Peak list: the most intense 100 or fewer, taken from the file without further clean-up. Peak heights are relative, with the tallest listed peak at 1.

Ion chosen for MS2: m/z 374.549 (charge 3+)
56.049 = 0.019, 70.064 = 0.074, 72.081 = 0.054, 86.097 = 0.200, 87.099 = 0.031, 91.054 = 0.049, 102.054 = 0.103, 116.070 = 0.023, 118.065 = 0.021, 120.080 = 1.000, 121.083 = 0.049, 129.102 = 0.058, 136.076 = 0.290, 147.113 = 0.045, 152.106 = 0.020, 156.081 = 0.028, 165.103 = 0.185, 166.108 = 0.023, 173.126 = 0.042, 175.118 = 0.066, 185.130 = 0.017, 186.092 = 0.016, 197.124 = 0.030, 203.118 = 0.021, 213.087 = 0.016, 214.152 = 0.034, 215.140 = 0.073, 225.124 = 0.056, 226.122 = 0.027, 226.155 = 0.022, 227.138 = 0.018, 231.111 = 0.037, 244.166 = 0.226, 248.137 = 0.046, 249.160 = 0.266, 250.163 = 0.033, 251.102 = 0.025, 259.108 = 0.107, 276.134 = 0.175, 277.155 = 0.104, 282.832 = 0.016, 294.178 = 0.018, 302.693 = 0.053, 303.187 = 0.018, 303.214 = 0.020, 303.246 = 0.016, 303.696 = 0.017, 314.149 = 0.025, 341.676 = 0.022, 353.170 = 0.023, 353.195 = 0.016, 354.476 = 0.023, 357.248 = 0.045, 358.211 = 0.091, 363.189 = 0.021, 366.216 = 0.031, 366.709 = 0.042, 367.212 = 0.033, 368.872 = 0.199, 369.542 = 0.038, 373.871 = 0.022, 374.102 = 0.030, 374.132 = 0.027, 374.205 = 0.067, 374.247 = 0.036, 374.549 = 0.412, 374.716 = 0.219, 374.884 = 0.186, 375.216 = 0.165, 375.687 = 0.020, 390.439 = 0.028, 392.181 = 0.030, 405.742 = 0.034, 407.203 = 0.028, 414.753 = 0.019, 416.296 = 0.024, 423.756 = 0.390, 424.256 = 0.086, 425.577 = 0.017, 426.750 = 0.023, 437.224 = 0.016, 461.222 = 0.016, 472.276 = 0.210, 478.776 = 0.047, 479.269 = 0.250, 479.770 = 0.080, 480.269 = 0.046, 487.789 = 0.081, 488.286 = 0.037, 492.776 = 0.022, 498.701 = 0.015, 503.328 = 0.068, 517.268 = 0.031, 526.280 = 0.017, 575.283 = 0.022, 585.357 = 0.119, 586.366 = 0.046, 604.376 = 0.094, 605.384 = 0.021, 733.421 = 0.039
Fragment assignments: 175.118 is y1 | 303.214 is y2 | 416.296 is y3 | 503.328 is y4 | 604.376 is y5 | 302.693 is y5(2+) | 733.421 is y6 | 423.756 is y7(2+) | 487.789 is y8(2+) | 276.134 is b2 | 294.178 is y5-NH3(2+) | 358.211 is y6-H2O(2+) | 414.753 is y7-H2O(2+) | 478.776 is y8-H2O(2+) | 479.269 is y8-NH3(2+) | 259.108 is b2-NH3 | 248.137 is a2 | 368.872 is precursor-NH3(3+) | 374.549 is precursor(3+) | 86.097 is imm. L/I | 102.054 is imm. E | 120.080 is imm. F | 87.099 is imm. L/I 13C | 121.083 is imm. F 13C | 374.884 is precursor(3+) 13C | 375.216 is precursor(3+) 13C2 | 424.256 is y7(2+) 13C | 479.770 is y8-NH3(2+) 13C | 480.269 is y8-NH3(2+) 13C2 | 605.384 is y5 13C
Call: FQLETSLKR, almost certain, 99%
PTMs: none
Chemical formula: C50H84N14O15
Explained intensity: 55%
Organism: Homo sapiens
Measured neutral mass: 1120.625 Da
Residues the ladder does not order: none

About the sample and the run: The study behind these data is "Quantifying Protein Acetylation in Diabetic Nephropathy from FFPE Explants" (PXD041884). Sampled organism(s): Homo sapiens. Experimental condition: material: kidney explant tissue (formalin-fixed paraffin-embedded); clinical group: diabetic kidney disease. The proteins were cleaved with trypsin. Fragmentation: CID; instrument: 6550 iFunnel Q-TOF LC/MS.